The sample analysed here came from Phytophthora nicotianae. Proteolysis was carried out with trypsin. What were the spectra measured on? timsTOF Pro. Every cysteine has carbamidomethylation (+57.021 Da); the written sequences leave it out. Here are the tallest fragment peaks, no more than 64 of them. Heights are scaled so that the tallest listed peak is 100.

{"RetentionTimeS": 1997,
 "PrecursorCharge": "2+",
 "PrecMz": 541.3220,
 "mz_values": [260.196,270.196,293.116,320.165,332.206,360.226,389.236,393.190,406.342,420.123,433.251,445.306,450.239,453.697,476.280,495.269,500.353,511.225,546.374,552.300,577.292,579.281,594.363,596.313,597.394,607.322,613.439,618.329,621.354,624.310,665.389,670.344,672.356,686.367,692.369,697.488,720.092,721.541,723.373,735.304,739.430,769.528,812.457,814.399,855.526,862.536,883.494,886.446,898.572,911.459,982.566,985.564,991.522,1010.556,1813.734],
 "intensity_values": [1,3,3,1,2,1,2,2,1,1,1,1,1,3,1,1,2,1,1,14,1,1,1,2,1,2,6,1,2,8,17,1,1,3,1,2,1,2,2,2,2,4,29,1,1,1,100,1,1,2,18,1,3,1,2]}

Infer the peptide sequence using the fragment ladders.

The precursor, m/z 541.3220 with charge state 2+, has neutral mass 1080.629 Da.

Start at 19.018 (water plus a proton) and follow the y series from the C-terminus:
y2 260.196: +241.178 = a gap consistent with K + L/I
y3 389.236: +129.040 = E
y4 552.300: +163.064 = Y
y5 665.389: +113.089 = L/I
y6 812.457: +147.068 = F
y7 883.494: +71.037 = A
y8 982.566: +99.072 = V
Difference between MH+ and the last y ion: 99.07 = V

Together the steps give VVAFLYE<241.178>, with each open stretch written as its mass. Mass does not tell L from I, so L stands for either.

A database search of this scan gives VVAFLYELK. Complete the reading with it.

241.178 Da is LK, whose residues add up to 241.179.
The whole peptide comes to 1080.622 Da, against 1080.629 measured.

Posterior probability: 99%
Fragment annotation:
260.196,y(2)
389.236,y(3)
552.300,y(4)
665.389,y(5)
812.457,y(6)
883.494,y(7)
982.566,y(8)
433.251,y(7)-H2O^2
293.116,int YE